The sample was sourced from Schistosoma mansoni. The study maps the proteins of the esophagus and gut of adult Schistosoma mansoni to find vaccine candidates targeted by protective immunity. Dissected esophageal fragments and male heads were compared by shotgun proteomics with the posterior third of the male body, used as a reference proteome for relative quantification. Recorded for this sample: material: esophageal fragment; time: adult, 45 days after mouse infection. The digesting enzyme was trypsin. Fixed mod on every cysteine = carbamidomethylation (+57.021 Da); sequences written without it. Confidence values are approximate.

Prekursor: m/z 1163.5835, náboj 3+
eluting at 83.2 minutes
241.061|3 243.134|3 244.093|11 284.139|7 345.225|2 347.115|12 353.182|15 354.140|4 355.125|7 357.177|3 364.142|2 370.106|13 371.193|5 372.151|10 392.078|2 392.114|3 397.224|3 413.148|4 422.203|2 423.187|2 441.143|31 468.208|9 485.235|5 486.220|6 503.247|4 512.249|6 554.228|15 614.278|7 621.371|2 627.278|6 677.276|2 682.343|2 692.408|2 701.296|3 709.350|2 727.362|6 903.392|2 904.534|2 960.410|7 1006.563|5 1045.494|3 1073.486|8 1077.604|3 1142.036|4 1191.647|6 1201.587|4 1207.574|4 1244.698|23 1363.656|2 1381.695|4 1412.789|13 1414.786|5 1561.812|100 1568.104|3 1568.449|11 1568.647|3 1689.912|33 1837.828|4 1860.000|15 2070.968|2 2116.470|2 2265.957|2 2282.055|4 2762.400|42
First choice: ELQDQIPWLDDFEGIKPCLNASNIAYIGLR (90%)
Precursor error: -4.6 ppm; Bonds covered: 14 of 29; Measured neutral mass: 3487.729 Da
Ion assignments: b2 at 243.13, internal-QD at 244.09, internal-PW at 284.14, y3 at 345.23, b3-H2O at 353.18, internal-LQD at 357.18, b3 at 371.19, internal-QDQ at 372.15, internal-IPW at 397.22, b4-H2O at 468.21, internal-LQDQ at 485.24, b4 at 486.22, internal-PWLD at 512.25, b5 at 614.28, y5 at 621.37, internal-PWLDD at 627.28, y6 at 692.41, b6-H2O at 709.35, b6 at 727.36, y9 at 1006.56, y10 at 1077.60, y11 at 1191.65, y24²⁺ at 1381.70, y14 at 1561.81, y15 at 1689.91, y17 at 1860.00, y24 at 2762.40